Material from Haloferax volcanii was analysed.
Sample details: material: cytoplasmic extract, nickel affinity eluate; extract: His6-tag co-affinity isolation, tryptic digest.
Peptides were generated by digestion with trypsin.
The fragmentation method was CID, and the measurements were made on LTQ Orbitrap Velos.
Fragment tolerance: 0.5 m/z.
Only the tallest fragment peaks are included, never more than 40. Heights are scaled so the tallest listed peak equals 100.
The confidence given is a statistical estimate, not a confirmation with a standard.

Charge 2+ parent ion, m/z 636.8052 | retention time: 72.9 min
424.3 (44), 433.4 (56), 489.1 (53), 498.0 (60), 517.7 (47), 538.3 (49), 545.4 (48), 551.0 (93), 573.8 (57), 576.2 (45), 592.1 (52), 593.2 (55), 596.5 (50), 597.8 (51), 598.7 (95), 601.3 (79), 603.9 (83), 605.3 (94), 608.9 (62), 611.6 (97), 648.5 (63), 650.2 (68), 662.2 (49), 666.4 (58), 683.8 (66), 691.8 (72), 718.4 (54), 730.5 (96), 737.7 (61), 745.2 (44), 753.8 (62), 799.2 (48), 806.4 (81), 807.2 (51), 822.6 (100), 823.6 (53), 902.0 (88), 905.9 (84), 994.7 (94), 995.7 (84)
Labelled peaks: 822.6 (y7); 994.7 (y9); 498.0 (y9++); 823.6 (y7 isotope); 799.2 (b7); 545.4 (y5)
Top candidate: FMTAYNALDAR (highly likely)
Modified residues: none
Elemental formula: C56H85N15O17S
Mass error: -0.8 ppm
Cleavages seen: 4 of 10
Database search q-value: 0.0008